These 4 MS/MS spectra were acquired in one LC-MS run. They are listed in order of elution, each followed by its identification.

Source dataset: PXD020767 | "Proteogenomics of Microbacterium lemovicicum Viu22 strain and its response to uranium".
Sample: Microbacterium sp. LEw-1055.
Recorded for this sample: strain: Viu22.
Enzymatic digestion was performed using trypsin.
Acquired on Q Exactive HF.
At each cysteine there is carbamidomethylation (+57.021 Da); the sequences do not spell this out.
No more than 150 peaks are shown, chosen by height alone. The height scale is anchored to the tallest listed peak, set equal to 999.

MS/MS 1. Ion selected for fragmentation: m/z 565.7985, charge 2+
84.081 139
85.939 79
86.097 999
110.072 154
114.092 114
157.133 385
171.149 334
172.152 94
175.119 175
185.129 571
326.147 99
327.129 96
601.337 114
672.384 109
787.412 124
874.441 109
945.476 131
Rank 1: LAASDAAGQGLR at M+1, probable
Residues the ladder does not order: L1-A2, A7-L11
Peak annotations: 175.119 y_1; 601.337 y_6; 672.384 y_7; 787.412 y_8; 874.441 y_9; 945.476 y_10; 185.129 b_2; 157.133 a_2; 86.097 L/I immonium

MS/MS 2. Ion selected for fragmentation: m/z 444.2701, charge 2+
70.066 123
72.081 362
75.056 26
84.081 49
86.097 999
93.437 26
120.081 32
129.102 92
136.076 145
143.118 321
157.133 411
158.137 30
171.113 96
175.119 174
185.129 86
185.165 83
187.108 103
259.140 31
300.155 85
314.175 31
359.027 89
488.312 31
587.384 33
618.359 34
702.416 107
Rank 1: ALDVVITR at M+1, probable
Residues the ladder does not order: A1-L2, V5-T7
Peak annotations: 175.119 y_1; 488.312 y_4; 587.384 y_5; 702.416 y_6; 185.129 b_2; 300.155 b_3; 259.140 y_2-17; 157.133 a_2; 72.081 V immonium; 86.097 L/I immonium; 158.137 a_2 13C

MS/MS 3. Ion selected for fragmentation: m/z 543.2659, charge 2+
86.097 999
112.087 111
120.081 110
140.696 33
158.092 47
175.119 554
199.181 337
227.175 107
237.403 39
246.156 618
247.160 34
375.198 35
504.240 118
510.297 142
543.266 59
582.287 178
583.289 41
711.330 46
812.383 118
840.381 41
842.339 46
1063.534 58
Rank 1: IIAFDEEAR with a sodium ion in place of a proton (+21.982 Da) (unlocalised), probable
Peak annotations: 175.119 y_1; 246.156 y_2; 375.198 y_3; 504.240 y_4; 227.175 b_2; 582.287 b_5; 711.330 b_6; 840.381 b_7; 158.092 y_1-17; 199.181 a_2; 812.383 a_7; 543.266 precursor(2+); 86.097 L/I immonium; 112.087 R-17 immonium; 120.081 F immonium; 247.160 y_2 13C; 583.289 b_5 13C

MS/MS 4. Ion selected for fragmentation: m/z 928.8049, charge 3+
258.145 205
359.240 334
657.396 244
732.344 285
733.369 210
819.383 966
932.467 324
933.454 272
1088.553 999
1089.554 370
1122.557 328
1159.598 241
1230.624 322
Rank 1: SAVAGVAGHSVGEFAAAAAAGVLSEEDALR at M+1, probable
Residues the ladder does not order: S1-V3, A4-E13, F14-A18, G21-V22, E25-D27, A28-R30
Peak annotations: 359.240 y_3; 732.344 y_6; 819.383 y_7; 932.467 y_8; 1088.553 y_10; 1159.598 y_11; 1230.624 y_12; 258.145 b_3; 1122.557 b_13; 1089.554 y_10 13C